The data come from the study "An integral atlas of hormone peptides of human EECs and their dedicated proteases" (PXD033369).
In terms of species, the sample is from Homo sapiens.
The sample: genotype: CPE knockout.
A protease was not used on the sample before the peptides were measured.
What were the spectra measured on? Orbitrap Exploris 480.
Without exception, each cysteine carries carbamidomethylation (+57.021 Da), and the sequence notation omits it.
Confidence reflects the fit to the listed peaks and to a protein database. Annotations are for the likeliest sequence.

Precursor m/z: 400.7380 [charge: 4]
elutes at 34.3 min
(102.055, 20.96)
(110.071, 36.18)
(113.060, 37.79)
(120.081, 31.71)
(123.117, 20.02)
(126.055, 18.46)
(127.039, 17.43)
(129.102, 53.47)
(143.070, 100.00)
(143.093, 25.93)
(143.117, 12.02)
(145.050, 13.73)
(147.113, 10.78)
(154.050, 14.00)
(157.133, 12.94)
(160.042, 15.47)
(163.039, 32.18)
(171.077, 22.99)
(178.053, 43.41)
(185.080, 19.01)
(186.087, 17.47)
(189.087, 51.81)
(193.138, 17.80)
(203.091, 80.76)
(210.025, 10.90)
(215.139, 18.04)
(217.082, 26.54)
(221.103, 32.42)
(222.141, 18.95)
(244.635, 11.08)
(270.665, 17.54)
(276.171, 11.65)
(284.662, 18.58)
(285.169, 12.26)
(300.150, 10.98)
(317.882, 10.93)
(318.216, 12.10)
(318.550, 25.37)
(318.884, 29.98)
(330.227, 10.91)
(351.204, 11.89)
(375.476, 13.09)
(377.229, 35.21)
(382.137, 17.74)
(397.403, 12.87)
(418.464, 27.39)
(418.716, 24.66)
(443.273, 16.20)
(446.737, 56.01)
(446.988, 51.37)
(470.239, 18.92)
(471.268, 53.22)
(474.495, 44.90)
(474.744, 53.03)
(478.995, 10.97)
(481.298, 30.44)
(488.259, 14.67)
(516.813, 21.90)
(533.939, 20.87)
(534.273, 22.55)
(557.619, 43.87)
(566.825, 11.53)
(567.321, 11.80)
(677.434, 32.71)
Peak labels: 147.113 = y1, 677.434 = y6, 481.298 = y9++, 516.813 = y10++, 377.229 = y11+++, 471.268 = b5, 284.662 = b6++, 129.102 = y1-H2O, 276.171 = y2-H2O, 143.117 = a2, 443.273 = a5, 120.081 = imm. F
First choice: AVRGSPAANVGVKVFK
Match confidence: highly likely, 90%
PTMs: none
Calculated mass: 1598.9257 Da
Precursor mass error: -1.7 ppm
Matched intensity: 20%
Bonds covered: 5 of 15
Observed mass: 1598.923 Da
Residues whose order the peaks leave open: A1-S5, A8-V10, G11-F15